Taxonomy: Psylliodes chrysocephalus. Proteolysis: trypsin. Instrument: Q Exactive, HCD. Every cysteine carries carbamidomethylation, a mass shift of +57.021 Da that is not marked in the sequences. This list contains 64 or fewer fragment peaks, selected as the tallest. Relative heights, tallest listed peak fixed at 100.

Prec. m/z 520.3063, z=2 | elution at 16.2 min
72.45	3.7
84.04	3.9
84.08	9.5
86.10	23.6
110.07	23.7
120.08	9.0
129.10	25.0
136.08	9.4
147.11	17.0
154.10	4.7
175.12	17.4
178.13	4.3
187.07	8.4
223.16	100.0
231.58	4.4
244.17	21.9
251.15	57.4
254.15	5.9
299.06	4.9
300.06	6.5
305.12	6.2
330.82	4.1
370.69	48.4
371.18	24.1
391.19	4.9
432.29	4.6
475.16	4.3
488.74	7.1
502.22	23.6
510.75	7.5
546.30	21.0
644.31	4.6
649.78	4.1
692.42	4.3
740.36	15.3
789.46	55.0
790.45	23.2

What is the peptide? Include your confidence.
HIPPTHLPK
Certainty: probable

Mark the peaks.
| m/z | ion |
|---|---|
| 84.08 | imm(K-NH3) |
| 86.10 | imm(L/I) |
| 110.07 | imm(H) |
| 129.10 | y1-H2O |
| 147.11 | y1 |
| 223.16 | a2 |
| 244.17 | y2 |
| 251.15 | b2 |
| 546.30 | b5 |
| 692.42 | y6 |
| 789.46 | y7 |